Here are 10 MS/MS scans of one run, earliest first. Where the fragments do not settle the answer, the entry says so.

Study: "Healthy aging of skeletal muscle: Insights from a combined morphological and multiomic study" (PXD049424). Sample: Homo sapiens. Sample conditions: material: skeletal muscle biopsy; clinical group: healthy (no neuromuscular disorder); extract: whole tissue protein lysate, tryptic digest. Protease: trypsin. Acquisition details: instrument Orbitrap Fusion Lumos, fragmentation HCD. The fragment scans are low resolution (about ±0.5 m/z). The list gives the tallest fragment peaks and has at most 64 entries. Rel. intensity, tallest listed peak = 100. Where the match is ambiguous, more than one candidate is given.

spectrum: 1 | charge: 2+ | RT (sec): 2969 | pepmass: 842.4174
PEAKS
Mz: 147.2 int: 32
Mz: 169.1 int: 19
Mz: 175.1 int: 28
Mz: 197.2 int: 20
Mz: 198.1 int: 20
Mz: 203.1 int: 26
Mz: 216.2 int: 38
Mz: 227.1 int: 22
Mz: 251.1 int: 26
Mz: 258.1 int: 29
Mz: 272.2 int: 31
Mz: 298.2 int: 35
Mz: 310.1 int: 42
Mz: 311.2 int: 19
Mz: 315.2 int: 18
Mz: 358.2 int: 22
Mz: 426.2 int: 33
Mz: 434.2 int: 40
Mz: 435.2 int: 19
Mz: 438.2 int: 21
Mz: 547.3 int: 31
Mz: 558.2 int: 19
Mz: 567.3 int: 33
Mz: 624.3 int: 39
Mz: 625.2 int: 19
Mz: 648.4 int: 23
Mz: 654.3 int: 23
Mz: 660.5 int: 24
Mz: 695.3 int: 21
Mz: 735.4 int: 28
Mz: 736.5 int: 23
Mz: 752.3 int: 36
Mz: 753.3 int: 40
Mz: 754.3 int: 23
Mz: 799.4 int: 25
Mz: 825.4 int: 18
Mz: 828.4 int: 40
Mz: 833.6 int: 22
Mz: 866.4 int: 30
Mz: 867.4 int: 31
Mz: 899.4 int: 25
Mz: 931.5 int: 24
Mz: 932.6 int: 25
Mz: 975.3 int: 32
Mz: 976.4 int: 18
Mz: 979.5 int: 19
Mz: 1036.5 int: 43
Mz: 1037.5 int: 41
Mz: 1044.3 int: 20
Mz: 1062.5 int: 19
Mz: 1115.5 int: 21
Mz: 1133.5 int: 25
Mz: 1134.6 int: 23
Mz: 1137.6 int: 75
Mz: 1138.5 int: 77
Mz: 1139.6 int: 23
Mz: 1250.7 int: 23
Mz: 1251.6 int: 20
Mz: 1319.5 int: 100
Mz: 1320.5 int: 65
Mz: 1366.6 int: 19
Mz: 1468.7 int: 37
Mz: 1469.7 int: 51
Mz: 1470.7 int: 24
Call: SKCDITGLLEGQEYK
Match probability: 0.99
Competing matches: none
Fragment matches:
147.2: y1
198.1: b2-H2O
216.2: b2
310.1: y2
434.2: b4
547.3: b5
567.3: y4
624.3: y5
625.2: y5 iso1
648.4: b6
753.3: y6
754.3: y6 iso1
833.6: p-H2O 2+
866.4: y7
931.5: b9
979.5: y8
1036.5: y9
1137.6: y10
1250.7: y11
1251.6: y11 iso1
1468.7: y13

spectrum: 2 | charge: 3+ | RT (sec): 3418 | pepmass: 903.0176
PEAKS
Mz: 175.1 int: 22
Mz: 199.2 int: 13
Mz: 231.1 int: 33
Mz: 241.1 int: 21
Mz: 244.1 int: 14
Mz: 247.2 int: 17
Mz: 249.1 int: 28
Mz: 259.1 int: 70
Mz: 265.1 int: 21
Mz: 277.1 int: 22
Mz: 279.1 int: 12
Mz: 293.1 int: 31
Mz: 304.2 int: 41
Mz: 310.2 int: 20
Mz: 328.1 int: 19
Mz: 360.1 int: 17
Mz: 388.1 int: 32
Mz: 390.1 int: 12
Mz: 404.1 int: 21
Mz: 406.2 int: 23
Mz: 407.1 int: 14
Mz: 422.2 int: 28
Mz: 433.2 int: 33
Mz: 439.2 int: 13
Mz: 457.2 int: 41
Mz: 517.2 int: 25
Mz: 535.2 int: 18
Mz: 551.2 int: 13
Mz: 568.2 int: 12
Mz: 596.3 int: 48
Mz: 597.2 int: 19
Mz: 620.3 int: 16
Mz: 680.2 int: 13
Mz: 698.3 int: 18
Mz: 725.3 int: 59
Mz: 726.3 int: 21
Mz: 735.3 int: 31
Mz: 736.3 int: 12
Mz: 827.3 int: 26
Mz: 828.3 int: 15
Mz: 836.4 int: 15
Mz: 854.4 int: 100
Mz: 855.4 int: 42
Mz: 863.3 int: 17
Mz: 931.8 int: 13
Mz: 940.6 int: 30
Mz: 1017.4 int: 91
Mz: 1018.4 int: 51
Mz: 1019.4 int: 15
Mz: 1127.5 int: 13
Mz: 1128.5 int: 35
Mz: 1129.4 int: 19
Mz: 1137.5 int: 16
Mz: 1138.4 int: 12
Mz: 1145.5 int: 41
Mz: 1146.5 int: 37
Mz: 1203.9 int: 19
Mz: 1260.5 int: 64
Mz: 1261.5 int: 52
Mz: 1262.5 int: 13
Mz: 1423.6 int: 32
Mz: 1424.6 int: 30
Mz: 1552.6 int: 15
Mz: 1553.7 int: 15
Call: EFEEYEPTEEYDQ(+0.98)YEEYEER
Match probability: 0.40
Competing matches: EFEEYEPTEEYDQYEEYEER picked at isotope +1 [0.35]; another sequence or form [0.25]
A deamidated peptide is hard to tell from a heavier isotope of the unmodified one.
Fragment matches under the best match:
175.1: y1
249.1: a2
259.1: b2-H2O
277.1: b2
304.2: y2
388.1: b3-H2O
406.2: b3
433.2: y3
517.2: b4-H2O
535.2: b4
596.3: y4
597.2: y4 iso1
680.2: b5-H2O
698.3: b5
725.3: y5
726.3: y5 iso1
827.3: b6
828.3: b6 iso1
836.4: y6-H2O
854.4: y6
855.4: y6 iso1
1017.4: y7
1018.4: y7 iso1
1128.5: y8-H2O
1146.5: y8
1261.5: y9
1262.5: y9 iso1

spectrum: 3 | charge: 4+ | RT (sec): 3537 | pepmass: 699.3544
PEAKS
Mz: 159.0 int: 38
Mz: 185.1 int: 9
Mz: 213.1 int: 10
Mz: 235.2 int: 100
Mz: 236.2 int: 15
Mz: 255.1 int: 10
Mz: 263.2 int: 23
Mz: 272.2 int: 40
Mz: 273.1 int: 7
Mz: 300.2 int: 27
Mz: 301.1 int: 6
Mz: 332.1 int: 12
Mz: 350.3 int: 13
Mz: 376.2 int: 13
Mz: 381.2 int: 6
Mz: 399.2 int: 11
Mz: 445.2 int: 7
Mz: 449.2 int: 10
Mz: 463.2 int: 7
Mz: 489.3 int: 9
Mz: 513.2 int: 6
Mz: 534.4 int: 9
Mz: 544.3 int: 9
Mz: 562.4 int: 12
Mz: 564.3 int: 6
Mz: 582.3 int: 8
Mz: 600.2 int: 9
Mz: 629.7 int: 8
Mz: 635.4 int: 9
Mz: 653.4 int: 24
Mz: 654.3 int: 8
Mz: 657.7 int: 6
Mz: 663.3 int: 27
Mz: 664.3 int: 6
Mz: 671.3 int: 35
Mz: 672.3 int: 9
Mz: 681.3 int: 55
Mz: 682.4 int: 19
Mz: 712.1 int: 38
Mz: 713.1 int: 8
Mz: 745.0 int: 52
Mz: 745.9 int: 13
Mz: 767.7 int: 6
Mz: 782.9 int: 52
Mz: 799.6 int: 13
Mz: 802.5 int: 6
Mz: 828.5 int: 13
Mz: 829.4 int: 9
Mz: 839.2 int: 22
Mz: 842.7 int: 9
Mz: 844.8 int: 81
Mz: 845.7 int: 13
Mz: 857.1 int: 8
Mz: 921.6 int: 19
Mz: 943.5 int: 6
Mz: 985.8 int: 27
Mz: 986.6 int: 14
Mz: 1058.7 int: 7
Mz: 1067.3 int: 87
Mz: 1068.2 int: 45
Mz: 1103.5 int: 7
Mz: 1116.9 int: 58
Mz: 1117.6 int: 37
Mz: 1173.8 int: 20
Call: YVWLVYEQ(+0.98)DRPLKC(+57.02)DEPILSNR
Match probability: 0.65
Competing matches: YVWLVYEQDRPLKC(+57.02)DEPILSNR picked at isotope +1 [0.20]
A deamidated peptide is hard to tell from a heavier isotope of the unmodified one.
Fragment matches under the best match:
159.0: imm(W)
235.2: a2
263.2: b2
350.3: y6 2+
376.2: y3
449.2: b3
489.3: y4
534.4: a4
544.3: b4-H2O
562.4: b4
657.7: y16 3+
712.1: y17 3+
745.0: y18 3+
782.9: b12 2+ or y19 3+
799.6: y13 2+
828.5: y7
829.4: y7 iso1
844.8: y20 3+
857.1: y14 2+
921.6: y15 2+
943.5: y8
1058.7: y17-H2O 2+
1067.3: y17 2+
1103.5: y9
1116.9: y18 2+
1173.8: y19 2+

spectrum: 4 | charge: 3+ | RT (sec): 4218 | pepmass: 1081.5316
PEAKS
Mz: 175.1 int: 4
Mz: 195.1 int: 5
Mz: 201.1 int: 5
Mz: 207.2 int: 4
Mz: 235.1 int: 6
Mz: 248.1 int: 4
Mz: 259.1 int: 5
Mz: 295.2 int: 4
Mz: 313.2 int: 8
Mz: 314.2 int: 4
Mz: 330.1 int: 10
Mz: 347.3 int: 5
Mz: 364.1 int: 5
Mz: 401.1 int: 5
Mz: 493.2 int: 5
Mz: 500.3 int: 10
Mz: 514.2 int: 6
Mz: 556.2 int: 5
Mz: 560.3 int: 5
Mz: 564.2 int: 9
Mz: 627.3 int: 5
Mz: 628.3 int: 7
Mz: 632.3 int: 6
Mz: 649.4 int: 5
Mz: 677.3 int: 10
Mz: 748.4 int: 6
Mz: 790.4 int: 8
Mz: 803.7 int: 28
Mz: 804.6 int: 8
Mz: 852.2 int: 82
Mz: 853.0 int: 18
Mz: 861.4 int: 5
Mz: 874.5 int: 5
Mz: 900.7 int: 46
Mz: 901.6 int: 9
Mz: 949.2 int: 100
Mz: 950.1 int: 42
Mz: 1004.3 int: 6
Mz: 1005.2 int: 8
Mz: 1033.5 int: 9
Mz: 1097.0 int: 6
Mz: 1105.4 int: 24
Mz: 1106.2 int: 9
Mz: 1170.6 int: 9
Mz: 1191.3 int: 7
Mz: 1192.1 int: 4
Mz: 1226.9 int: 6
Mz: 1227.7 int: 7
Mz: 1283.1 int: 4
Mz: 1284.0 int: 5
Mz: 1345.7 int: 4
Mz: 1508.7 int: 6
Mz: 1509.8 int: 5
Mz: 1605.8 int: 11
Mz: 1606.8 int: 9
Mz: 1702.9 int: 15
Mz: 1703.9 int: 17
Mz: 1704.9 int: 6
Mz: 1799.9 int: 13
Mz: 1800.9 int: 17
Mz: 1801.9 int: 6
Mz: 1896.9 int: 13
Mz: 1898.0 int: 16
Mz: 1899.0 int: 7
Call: YAEEALLAGDPSQPPPPPLQHYLEQPVER picked at isotope +1
Match probability: 0.65
Competing matches: YAEEALLAGDPSQPPPPPLQ(+0.98)HYLEQPVER [0.20]; another sequence or form [0.15]
Fragment matches under the best match:
175.1: y1
207.2: a2
235.1: b2
364.1: b3
493.2: b4
500.3: y4
564.2: b5
628.3: y5
649.4: a6
677.3: b6
790.4: b7
803.7: y13 2+
852.2: y14 2+
861.4: b8
900.7: y15 2+
949.2: y16 2+
1033.5: y8
1105.4: y19 2+ or b21 2+
1170.6: y9
1191.3: y21 2+
1226.9: y22 2+
1283.1: y23 2+
1345.7: b13
1508.7: y12
1509.8: y12 iso1
1605.8: y13
1606.8: y13 iso1
1702.9: y14
1703.9: y14 iso1
1799.9: y15
1800.9: y15 iso1
1896.9: y16
1898.0: y16 iso1

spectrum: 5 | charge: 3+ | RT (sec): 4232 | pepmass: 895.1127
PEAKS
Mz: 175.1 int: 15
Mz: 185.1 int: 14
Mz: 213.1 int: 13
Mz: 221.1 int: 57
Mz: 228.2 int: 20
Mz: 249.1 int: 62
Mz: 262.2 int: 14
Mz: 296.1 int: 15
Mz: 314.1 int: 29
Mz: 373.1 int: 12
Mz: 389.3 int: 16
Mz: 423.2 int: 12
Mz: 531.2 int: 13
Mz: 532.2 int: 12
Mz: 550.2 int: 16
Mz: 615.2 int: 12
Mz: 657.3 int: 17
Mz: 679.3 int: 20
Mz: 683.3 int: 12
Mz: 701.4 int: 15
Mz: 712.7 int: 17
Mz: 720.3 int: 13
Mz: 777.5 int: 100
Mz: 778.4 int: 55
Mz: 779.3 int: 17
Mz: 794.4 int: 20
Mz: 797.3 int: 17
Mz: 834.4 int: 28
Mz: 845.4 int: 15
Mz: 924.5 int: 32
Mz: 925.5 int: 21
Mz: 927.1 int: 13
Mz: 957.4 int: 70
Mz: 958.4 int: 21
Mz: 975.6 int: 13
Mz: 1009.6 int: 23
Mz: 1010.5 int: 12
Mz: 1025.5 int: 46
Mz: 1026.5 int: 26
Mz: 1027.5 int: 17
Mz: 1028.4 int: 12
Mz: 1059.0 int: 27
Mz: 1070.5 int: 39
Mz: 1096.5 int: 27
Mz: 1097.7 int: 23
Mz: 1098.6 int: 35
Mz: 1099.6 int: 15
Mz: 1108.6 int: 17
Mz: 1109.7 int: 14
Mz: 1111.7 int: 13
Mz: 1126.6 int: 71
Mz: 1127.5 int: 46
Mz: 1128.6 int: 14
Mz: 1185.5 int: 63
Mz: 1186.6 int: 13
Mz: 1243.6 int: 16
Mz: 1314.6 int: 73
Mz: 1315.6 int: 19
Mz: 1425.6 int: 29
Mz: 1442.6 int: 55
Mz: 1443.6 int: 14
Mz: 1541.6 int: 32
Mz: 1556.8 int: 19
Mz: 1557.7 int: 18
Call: ETVSQRPGATVPTDFATFPSSAFLR picked at isotope +1
Match probability: 0.20
Competing matches: ETVSQ(+0.98)RPGATVPTDFATFPSSAFLR [0.05]; another sequence or form [0.75]
Fragment matches under the best match:
175.1: y1
213.1: b2-H2O
389.3: y7 2+ or a4
683.3: b6-H2O
701.4: b6
720.3: b14 2+
777.5: y7
778.4: y7 iso1
794.4: b15 2+
924.5: y8
925.5: y8 iso1
1009.6: b10-H2O
1025.5: y9
1026.5: y9 iso1
1096.5: y10
1097.7: y10 iso1
1098.6: a11
1108.6: b11-H2O
1109.7: b11-H2O iso1
1126.6: b11
1127.5: b11 iso1
1243.6: y11
1556.8: y14
1557.7: y14 iso1

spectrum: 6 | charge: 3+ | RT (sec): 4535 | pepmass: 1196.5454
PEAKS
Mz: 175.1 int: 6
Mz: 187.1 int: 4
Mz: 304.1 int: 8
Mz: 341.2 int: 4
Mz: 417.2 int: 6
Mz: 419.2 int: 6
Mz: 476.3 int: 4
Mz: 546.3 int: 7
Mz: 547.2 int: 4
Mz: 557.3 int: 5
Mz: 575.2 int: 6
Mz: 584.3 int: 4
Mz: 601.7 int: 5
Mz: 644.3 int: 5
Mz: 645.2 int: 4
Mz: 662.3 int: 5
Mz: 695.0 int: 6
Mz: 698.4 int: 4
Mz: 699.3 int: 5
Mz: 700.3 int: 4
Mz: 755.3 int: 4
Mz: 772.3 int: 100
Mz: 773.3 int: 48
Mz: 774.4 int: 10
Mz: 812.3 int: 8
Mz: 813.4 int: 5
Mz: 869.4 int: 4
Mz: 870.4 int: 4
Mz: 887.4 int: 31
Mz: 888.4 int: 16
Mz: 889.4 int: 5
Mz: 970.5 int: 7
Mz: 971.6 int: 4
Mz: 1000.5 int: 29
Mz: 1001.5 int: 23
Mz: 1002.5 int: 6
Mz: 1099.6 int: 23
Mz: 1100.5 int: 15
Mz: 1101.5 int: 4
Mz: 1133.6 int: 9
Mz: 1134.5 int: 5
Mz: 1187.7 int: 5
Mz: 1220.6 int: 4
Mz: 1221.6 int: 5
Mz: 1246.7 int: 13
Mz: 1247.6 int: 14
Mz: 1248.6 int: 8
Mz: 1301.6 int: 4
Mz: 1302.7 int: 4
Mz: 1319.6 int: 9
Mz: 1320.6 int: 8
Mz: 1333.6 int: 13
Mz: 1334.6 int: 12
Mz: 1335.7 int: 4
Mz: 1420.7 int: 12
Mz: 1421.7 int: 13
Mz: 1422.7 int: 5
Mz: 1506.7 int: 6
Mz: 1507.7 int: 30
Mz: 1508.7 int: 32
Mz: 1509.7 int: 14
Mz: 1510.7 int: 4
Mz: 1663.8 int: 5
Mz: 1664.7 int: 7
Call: NPDKEDLGTYSVSVSDTDGVSSSFVLDPEELER picked at isotope +1
Match probability: 0.45
Competing matches: N(+0.98)PDKEDLGTYSVSVSDTDGVSSSFVLDPEELER [0.10]; another sequence or form [0.45]
A deamidated peptide is hard to tell from a heavier isotope of the unmodified one.
Fragment matches under the best match:
175.1: y1
304.1: y2
417.2: y3
546.3: y4
584.3: b5
699.3: b6
755.3: y6-NH3
772.3: y6
773.3: y6 iso1
812.3: b7
813.4: b7 iso1
870.4: y7-NH3
887.4: y7
888.4: y7 iso1
970.5: b9
971.6: b9 iso1
1000.5: y8
1001.5: y8 iso1
1099.6: y9
1100.5: y9 iso1
1133.6: b10
1220.6: b11
1246.7: y10
1301.6: b12-H2O
1302.7: b12-NH3
1319.6: b12
1320.6: b12 iso1
1333.6: y11
1334.6: y11 iso1
1420.7: y12
1507.7: y13
1508.7: y13 iso1
1663.8: y15

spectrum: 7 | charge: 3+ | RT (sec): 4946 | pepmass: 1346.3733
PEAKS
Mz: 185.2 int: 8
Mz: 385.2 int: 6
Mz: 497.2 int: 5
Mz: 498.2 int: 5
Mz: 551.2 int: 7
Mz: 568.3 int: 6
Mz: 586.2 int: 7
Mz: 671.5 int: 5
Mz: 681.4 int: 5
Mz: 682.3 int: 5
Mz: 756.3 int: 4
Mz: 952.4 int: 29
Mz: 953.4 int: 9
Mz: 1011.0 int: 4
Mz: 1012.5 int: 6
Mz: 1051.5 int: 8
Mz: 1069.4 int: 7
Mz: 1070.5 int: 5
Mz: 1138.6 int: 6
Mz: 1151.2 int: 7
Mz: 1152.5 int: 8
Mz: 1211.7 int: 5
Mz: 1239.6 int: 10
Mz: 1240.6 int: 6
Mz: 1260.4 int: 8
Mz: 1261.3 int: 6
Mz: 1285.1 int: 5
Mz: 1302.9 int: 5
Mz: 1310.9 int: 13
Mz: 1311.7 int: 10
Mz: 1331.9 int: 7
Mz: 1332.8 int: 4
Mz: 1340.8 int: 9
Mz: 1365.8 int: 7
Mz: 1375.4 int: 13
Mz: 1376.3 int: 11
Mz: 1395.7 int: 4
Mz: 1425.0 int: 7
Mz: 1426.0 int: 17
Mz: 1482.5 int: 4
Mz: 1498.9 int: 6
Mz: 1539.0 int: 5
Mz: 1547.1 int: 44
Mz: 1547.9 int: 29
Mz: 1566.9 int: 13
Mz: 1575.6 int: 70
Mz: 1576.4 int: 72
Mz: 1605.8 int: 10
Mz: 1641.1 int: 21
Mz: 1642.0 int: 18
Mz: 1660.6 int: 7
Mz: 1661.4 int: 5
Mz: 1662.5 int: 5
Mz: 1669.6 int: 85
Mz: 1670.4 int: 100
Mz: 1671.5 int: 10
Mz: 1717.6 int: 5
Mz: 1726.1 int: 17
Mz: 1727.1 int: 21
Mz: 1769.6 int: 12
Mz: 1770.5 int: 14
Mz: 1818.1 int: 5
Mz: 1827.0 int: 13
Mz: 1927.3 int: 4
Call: IAAENSIGMGPFVETSEALVIREPITVPERPEDLEVK picked at isotope +1
Match probability: 0.30
Competing matches: another sequence or form [0.70]
Fragment matches:
185.2: b2
385.2: b4
568.3: b6-H2O
681.4: b7-H2O
756.3: b8
1051.5: y18-H2O 2+ or y18-NH3 2+
1151.2: y31 3+
1152.5: y20 2+
1211.7: y10
1260.4: y22 2+
1310.9: y23 2+ or y11
1375.4: y24 2+
1425.0: y25 2+
1547.1: y27 2+
1575.6: y28 2+
1641.1: y29 2+
1660.6: y30-H2O 2+
1669.6: y30 2+
1726.1: y31 2+
1769.6: y32 2+

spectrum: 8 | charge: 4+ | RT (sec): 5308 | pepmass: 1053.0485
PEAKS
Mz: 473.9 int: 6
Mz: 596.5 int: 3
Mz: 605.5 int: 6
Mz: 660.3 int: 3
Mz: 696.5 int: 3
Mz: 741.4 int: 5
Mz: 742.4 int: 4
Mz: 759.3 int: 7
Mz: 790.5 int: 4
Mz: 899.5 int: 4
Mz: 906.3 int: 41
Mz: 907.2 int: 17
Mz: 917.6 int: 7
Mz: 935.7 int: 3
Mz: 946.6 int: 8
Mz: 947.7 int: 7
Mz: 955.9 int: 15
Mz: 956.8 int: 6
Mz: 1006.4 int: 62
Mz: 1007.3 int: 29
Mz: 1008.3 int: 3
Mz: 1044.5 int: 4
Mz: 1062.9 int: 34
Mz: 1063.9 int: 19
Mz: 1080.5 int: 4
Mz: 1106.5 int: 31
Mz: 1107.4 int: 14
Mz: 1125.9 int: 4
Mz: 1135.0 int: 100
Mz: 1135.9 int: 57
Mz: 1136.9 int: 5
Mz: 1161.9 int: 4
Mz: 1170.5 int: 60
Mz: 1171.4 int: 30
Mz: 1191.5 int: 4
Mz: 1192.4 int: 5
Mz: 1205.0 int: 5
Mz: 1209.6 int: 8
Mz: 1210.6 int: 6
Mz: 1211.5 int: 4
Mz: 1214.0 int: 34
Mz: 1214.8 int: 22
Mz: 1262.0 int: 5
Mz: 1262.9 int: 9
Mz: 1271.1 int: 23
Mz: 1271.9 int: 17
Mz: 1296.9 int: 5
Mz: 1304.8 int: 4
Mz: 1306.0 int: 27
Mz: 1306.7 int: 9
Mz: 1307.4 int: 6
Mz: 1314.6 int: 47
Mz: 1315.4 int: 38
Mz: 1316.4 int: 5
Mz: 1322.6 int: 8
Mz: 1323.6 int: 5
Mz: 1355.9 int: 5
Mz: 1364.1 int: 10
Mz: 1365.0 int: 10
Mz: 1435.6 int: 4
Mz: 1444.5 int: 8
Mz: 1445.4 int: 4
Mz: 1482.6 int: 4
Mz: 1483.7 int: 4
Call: EASKEDVGTYELC(+57.02)VSN(+0.98)SAGSITVPITIIVLDRPGPPGPIR
Match probability: 0.45
Competing matches: another sequence or form [0.55]
Fragment matches:
473.9: y9 2+
605.5: b11 2+
660.3: b6
759.3: b7
790.5: y8
899.5: b9-H2O
906.3: y17 2+
917.6: b9
946.6: y9
955.9: y18 2+
1006.4: y19 2+
1062.9: y20 2+
1080.5: b10
1106.5: y21 2+
1135.0: y22 2+
1170.5: y23 2+
1209.6: b11
1210.6: b11 iso1
1214.0: y24 2+
1271.1: y25 2+
1306.0: y26-H2O 2+
1314.6: y26 2+
1322.6: b12
1323.6: b12 iso1
1364.1: y27 2+
1444.5: y28 2+
1482.6: b13
1483.7: b13 iso1

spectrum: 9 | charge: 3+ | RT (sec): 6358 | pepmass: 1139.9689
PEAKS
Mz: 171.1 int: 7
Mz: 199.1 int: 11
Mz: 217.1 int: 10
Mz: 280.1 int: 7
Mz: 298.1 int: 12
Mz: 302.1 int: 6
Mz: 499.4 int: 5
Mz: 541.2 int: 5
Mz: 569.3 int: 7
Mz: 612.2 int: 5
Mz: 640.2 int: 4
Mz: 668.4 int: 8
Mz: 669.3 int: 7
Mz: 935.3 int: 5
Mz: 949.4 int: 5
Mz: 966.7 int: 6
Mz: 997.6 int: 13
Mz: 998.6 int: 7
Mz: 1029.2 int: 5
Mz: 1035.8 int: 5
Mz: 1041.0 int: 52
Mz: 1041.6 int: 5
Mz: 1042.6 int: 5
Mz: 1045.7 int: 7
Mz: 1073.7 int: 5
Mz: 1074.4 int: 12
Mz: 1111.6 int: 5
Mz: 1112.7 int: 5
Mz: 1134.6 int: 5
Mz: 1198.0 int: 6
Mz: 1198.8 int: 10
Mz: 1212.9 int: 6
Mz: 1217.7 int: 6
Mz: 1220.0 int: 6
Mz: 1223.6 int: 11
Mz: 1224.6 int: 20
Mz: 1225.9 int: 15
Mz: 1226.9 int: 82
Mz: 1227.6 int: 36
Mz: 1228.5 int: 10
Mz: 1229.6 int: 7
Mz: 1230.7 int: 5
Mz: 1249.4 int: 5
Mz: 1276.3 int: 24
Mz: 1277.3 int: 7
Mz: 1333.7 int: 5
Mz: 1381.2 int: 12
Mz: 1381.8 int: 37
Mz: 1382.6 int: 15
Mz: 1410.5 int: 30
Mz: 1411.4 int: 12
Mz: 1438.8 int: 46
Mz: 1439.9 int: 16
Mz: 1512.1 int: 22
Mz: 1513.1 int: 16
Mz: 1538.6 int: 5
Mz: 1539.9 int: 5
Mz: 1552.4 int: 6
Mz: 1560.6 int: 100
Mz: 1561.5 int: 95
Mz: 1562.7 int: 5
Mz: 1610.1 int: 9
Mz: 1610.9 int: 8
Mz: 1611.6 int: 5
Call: TPVPFGGPLVGGTFPRPGTPFIPEPLSGLELLR picked at isotope +2
Match probability: 0.75
Competing matches: another sequence or form [0.25]
Fragment matches:
171.1: a2
199.1: b2
280.1: b3-H2O
298.1: b3
499.4: y9 2+
612.2: y11 2+
997.6: y9
998.6: y9 iso1
1041.0: b21 2+
1198.0: y22 2+
1223.6: y11
1225.9: y23 2+
1381.2: y26 2+

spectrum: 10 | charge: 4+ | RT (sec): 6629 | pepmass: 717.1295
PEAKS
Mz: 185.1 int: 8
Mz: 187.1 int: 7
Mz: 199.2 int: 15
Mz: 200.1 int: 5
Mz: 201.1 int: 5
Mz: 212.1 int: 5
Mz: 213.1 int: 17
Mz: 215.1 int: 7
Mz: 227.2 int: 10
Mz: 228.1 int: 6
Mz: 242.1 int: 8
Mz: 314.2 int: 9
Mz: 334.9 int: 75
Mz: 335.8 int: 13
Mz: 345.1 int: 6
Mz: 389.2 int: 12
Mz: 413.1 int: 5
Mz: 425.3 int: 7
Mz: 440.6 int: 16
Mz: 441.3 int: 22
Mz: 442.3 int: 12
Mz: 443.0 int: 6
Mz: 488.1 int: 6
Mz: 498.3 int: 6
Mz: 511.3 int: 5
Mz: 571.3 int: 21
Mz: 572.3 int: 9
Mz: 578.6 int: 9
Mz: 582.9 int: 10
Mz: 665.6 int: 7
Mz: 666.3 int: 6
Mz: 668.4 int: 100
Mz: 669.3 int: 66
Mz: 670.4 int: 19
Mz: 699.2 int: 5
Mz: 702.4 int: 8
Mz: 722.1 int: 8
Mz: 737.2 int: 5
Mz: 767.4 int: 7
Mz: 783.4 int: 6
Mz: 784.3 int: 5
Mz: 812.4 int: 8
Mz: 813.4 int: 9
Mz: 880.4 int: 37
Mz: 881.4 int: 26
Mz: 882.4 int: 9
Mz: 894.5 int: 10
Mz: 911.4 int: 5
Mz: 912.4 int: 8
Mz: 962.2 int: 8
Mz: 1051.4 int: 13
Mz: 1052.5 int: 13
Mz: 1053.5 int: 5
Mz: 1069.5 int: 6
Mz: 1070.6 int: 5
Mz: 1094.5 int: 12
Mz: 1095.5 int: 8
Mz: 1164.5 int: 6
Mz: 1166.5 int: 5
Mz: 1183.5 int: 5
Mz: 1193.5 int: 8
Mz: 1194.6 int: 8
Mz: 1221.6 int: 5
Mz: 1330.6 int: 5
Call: VTNPVGEDVASIFLQVVDVPDPPEAVR picked at isotope +3
Match probability: 0.90
Competing matches: VTN(+0.98)PVGEDVASIFLQVVDVPDPPEAVR picked at isotope +2 [0.10]
A deamidated peptide is hard to tell from a heavier isotope of the unmodified one.
Fragment matches under the best match:
201.1: b2
334.9: y6 2+
345.1: y3
440.6: y8 2+
511.3: b5
571.3: y5
572.3: y5 iso1
665.6: b13 2+
668.4: y6
722.1: b14 2+
767.4: y14 2+
783.4: y7
812.4: b8
880.4: y8
881.4: y8 iso1
894.5: b9-NH3
911.4: b9
1051.4: b11-H2O
1069.5: b11
1070.6: b11 iso1
1094.5: y10
1095.5: y10 iso1
1164.5: b12-H2O
1193.5: y11
1194.6: y11 iso1